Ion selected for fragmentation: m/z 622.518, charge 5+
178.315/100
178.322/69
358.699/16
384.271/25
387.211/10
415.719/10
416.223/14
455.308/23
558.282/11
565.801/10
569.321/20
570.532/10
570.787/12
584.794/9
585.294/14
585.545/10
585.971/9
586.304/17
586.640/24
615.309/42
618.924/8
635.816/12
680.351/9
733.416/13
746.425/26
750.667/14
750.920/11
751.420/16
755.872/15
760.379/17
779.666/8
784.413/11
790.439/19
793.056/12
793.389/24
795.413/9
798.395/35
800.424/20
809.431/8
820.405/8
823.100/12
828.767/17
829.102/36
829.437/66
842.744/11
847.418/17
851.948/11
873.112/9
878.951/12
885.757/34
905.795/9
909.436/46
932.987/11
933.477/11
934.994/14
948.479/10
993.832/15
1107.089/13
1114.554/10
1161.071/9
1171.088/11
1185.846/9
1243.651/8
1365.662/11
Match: RIPAMFGGPWDAHGQLFLTLEAMGVEHK [high, 90%]
Formula: C142H214N38O37S2 | Calculated monoisotopic mass: 3107.5474 Da | Intensity explained: 35% | Measured neutral mass: 3107.554 Da
Peak annotations: 358.699 [b6++], 384.271 [c3], 387.211 [b7++], 415.719 [b8++], 455.308 [c4], 565.801 [c10++], 569.321 [b5], 733.416 [c6], 755.872 [c14++], 760.379 [y20+++], 790.439 [c7], 793.056 [z22+++], 793.389 [z22+++ isotope], 798.395 [y22+++], 800.424 [z14++], 847.418 [b23+++], 885.757 [z24+++], 909.436 [z25+++], 932.987 [z17++], 993.832 [c27+++], 1114.554 [y10], 1161.071 [b21-NH3++]

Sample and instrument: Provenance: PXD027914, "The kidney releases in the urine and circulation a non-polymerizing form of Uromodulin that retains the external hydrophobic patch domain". The sample: organism: Homo sapiens; method: Orbitrap Fusion Lumos, trypsin digest, EThcD. The protease used was trypsin. Fragment ions were generated by EThcD.